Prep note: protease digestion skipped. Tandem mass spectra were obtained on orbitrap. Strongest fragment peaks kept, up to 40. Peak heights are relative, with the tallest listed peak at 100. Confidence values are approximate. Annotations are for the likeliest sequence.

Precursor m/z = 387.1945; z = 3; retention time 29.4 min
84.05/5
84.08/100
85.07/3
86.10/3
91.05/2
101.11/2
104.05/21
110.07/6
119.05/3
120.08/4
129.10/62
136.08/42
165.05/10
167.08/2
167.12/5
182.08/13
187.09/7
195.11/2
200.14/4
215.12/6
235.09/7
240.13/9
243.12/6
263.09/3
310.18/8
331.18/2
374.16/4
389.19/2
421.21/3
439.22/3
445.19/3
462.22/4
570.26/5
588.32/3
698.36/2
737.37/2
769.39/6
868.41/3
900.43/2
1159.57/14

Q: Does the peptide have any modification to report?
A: Modifications to report: none.

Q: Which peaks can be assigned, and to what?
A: imm E-H2O (84.05); imm K-NH3 (84.08); a1 (101.11); imm M (104.05); imm Y (136.08); y1 (182.08); b3-H2O^2+ (187.09); b2-NH3 (243.12); y2 (310.18); internal-MAK (331.18); b3-NH3 (374.16); internal-KME (389.19); y3-H2O (421.21); y3 (439.22); b4-NH3 (445.19); b4 (462.22); y4 (570.26); y5 (698.36); y6 (769.39); y7 (900.43); p (1159.57)

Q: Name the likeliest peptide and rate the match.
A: KMMAKMEKY
ID confidence: almost certain

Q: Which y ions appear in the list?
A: y1, y2, y3, y4, y5, y6 and y7.

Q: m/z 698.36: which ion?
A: m/z 698.36: y5, the last 5 residues (KMEKY), charge 1+.

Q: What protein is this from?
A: Bifunctional 3'-5' exonuclease/ATP-dependent helicase WRN (WRN, Q14191), residues 894 to 902.